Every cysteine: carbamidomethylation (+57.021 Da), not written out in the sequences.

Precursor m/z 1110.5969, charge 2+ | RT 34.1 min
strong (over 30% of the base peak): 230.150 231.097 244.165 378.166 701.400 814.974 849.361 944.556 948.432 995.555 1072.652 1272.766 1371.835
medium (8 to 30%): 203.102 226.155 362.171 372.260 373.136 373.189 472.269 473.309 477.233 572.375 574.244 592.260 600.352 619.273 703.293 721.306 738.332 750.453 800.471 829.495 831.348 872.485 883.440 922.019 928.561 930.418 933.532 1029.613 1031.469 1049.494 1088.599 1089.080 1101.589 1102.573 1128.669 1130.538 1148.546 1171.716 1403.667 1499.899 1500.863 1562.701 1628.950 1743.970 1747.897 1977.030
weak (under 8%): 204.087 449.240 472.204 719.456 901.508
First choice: TEFVDEQVTVKPQFVTKPK, probability 0.99
Modified residues: none | Error: -2.0 ppm | Intensity explained: 84% | Cleavages seen: 14 of 18 | Species: Psylliodes chrysocephalus | Residues whose order the peaks leave open: T1-E2, P12-F14, P18-K19
Fragment assignments:
mz,ion
244.165,y2
372.260,y3
473.309,y4
572.375,y5
944.556,y8
1072.652,y9
1171.716,y10
1272.766,y11
1371.835,y12
1499.899,y13
750.453,y13(2+)
1628.950,y14
814.974,y14(2+)
1743.970,y15
872.485,y15(2+)
922.019,y16(2+)
995.555,y17(2+)
231.097,b2
378.166,b3
477.233,b4
592.260,b5
721.306,b6
849.361,b7
948.432,b8
1148.546,b10
1747.897,b15
1977.030,b17
226.155,y2-H2O
829.495,y7-H2O
574.244,b5-H2O
703.293,b6-H2O
831.348,b7-H2O
930.418,b8-H2O
1031.469,b9-H2O
1130.538,b10-H2O
203.102,a2
449.240,a4
1101.589,precursor-H2O(2+)
230.150,internal TK
362.171,internal FVD
373.136,internal DEQ
373.189,internal PQF
472.204,internal VDEQ
701.400,internal PQFVTK

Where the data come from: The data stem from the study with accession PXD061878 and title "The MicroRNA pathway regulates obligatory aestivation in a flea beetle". This one is from Psylliodes chrysocephalus. Experimental condition: material: whole body, adult females (pool of 4). Enzymatic digestion was performed using trypsin. Acquisition: HCD on Q Exactive.